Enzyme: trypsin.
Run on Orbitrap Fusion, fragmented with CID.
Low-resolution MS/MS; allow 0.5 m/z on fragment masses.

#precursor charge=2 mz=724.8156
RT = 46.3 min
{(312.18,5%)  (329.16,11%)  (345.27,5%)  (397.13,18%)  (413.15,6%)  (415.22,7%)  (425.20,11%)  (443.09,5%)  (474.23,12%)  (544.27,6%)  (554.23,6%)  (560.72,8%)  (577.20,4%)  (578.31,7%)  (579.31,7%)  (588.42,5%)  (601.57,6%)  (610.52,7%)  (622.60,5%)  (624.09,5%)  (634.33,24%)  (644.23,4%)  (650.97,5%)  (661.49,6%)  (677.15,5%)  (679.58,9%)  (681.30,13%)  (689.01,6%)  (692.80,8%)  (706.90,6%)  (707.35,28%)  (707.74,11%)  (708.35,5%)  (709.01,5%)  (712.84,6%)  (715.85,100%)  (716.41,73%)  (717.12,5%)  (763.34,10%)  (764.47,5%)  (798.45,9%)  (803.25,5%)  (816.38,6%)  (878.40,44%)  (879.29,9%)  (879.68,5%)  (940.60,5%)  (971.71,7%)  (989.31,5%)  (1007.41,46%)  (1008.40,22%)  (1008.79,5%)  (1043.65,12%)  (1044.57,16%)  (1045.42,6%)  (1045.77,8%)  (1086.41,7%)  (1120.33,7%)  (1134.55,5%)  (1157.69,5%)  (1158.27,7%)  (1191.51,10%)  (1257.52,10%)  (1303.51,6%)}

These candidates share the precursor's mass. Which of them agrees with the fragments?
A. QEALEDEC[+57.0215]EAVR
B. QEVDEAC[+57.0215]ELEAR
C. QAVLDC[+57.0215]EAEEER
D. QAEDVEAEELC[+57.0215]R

A
Compare the matched b and y ions: 10 for A, 3 for B, 1 for C and 4 for D.

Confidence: 99%
Fragment ions: {"b3-NH3": 312.18, "b3": 329.16, "y3": 345.27, "b4-NH3": 425.20, "y4": 474.23, "b5-NH3": 554.23, "y9(2+)": 560.72, "y5": 634.33, "precursor-H2O(2+)": 715.85, "y6": 763.34, "y6 13C": 764.47, "b7-NH3": 798.45, "y7": 878.40, "y7 13C": 879.29, "y8-H2O": 989.31, "y8": 1007.41, "y8 13C": 1008.40, "b9-H2O": 1086.41, "y10": 1191.51, "b11-NH3": 1257.52, "y11-NH3": 1303.51}